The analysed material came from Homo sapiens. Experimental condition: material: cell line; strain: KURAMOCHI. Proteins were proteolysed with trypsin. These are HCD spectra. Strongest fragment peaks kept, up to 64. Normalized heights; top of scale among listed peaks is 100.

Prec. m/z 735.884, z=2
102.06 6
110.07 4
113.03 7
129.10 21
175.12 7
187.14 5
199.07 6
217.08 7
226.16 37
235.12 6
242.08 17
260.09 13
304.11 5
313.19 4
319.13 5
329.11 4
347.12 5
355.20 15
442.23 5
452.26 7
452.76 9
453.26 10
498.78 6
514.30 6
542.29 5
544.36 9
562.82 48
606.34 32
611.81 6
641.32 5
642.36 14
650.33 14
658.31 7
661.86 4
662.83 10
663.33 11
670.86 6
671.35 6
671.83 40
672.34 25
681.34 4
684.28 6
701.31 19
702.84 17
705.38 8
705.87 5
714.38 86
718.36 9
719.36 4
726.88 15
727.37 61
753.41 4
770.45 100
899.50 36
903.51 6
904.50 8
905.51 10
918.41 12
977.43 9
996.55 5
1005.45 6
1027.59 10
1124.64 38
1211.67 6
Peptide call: (carb)-SESPKEPEQLRK - 99%
Modified residues: carbamylation on the N-terminus
Cleavages seen: 8 of 11
Residues whose order the peaks leave open: P7-E8, Q9-R11
Marked peaks: [(102.06, "immonium E"), (129.10, "y1-H2O"), (199.07, "internal ES-H2O"), (217.08, "internal ES"), (226.16, "internal PK"), (242.08, "b2-H2O"), (260.09, "b2"), (313.19, "internal SPK"), (319.13, "a3"), (329.11, "b3-H2O"), (347.12, "b3"), (355.20, "internal PKE"), (442.23, "internal ESPK"), (514.30, "y8^2+"), (544.36, "y4"), (562.82, "y9^2+"), (606.34, "y10^2+"), (661.86, "y11-H2O^2+"), (662.83, "b11^2+"), (663.33, "b11^2+ 13C"), (670.86, "y11^2+"), (684.28, "b6-NH3"), (701.31, "b6"), (726.88, "precursor-H2O^2+"), (727.37, "precursor-NH3^2+"), (770.45, "y6"), (899.50, "y7"), (1027.59, "y8"), (1124.64, "y9"), (1211.67, "y10")]